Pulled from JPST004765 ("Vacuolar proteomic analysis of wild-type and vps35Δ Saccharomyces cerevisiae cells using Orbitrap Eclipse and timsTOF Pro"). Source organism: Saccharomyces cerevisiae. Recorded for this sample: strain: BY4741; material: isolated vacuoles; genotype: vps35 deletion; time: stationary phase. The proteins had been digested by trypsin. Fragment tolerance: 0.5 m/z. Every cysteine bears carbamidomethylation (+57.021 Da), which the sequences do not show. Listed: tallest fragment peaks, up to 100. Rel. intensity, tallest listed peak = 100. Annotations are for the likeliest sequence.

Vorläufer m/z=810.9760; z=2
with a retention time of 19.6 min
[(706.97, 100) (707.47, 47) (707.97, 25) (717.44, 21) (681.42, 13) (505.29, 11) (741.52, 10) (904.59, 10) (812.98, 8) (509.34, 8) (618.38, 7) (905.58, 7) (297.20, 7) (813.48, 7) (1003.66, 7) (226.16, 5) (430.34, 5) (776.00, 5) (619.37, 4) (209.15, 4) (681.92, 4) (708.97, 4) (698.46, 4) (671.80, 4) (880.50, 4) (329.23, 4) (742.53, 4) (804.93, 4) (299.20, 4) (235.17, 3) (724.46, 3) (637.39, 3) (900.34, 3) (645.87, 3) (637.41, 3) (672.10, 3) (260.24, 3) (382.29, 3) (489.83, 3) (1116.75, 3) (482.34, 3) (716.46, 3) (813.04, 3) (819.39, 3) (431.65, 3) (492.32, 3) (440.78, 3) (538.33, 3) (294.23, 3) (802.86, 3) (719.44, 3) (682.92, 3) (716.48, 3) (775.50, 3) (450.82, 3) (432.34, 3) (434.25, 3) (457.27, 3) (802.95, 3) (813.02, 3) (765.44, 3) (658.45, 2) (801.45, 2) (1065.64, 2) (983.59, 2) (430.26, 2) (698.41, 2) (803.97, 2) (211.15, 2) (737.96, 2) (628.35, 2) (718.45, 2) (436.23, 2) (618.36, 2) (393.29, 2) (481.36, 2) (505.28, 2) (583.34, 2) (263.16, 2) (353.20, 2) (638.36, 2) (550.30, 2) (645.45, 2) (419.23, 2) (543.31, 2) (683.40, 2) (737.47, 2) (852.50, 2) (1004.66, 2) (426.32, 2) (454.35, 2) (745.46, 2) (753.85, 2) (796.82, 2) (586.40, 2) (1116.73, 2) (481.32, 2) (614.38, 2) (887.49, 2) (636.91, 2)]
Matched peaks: 260.24 y2 +IK | 430.34 y4 +VA | 741.52 y7 +PLT | 904.59 y8 +Y | 1003.66 y9 +V | 1116.75 y10 +L | 706.97 y13++ +PQA | 209.15 b2 +AH | 434.25 b4 +PQ | 505.29 b5 +A | 618.38 b6 +L | 717.44 b7 +V | 880.50 b8 +Y | 681.42 b13++ | 724.46 y7-NH3 | 718.45 b7 M+1 | 742.53 y7 M+1 | 905.58 y8 M+1 | 1004.66 y9 M+1
Interpretation: AHPQALVYPLTVAIK (99%)
Modified residues: none | Error: -1.5 ppm | Matched intensity: 42% | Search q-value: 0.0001 | Protein: Serine/threonine-protein kinase TOR1 (TOR1, P35169) | Observed mass: 1619.937 Da